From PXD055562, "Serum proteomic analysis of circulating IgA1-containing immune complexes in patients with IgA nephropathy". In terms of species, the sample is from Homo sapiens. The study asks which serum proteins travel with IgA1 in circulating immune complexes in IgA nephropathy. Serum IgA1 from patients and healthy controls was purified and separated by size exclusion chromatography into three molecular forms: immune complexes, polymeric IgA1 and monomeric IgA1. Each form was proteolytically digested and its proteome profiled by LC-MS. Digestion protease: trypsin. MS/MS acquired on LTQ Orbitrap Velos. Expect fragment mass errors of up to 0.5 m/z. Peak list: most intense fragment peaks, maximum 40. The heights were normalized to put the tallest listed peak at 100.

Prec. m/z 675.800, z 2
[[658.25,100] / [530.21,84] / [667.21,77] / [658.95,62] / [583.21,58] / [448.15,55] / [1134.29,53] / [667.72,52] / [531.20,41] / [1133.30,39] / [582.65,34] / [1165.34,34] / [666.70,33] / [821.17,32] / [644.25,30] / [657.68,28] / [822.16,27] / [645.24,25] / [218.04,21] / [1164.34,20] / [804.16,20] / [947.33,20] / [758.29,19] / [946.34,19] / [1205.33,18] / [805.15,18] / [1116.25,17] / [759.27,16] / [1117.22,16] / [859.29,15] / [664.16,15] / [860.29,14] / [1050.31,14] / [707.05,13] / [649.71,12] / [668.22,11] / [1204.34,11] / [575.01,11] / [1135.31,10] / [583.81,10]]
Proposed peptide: SVDCSTNNPSQAK
Confidence: 99%
Modifications: none; Calculated mass: 1349.5881 Da; Bonds covered: 8 of 12; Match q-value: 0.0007; Source protein: Clusterin (CLU, P10909); Location: 310-322; Termini: one end was not made by the enzyme
Annotated peaks:
530.21	y5
583.21	y11^2+
667.72	precursor-NH3^2+
1133.30	b11
666.70	precursor-H2O^2+
821.17	b8
644.25	y6
218.04	y2
1164.34	y11
804.16	b8-NH3
758.29	y7
946.34	y9
1116.25	b11-NH3
859.29	y8
707.05	b7
1204.34	b12
575.01	b6-H2O